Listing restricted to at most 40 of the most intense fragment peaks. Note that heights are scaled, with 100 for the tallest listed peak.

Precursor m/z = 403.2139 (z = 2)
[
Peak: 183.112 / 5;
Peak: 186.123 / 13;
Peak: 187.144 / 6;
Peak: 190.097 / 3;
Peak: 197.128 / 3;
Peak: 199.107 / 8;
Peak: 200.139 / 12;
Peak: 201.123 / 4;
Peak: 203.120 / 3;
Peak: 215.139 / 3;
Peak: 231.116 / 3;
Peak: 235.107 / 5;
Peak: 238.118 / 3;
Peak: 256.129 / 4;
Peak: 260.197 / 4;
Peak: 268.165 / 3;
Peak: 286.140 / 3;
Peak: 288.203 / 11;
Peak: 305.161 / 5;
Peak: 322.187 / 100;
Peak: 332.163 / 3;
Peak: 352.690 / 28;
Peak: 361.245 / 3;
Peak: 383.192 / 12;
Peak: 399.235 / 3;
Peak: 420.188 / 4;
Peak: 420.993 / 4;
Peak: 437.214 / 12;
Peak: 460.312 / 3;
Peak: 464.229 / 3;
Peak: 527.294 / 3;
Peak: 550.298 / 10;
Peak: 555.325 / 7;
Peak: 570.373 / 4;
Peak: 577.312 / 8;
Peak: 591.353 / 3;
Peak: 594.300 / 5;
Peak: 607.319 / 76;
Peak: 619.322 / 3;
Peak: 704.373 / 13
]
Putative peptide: TPGIDFR (confident, 99%)
Mods: none
Intensity explained: 69%
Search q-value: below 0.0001
Taxon: Chlorobaculum tepidum
Order not shown by the fragments: F6-R7
Fragment ions: {"y2": 322.187, "y5": 607.319, "y6 2+": 352.690, "y6": 704.373, "int(PGID)": 383.192, "y3": 437.214, "y4": 550.298, "b2": 199.107, "y2-NH3": 305.161, "b3": 256.129, "y3-NH3": 420.188, "int(GID)": 286.140, "b3-H2O": 238.118, "int(PGI)": 268.165}

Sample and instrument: In terms of species, the sample is from Chlorobaculum tepidum TLS. Label-free proteomics of the green sulfur bacterium Chlorobaculum tepidum at different metabolic states: sulfur production (10 h), start (20 h) and end (40 h) of sulfur consumption after incubation. Whole cell lysates and purified extracellular sulfur globules were analysed. Experimental condition: material: whole cell lysate; time: 40 hours post incubation. Proteins were cut into peptides with trypsin. How were the ions fragmented? By HCD.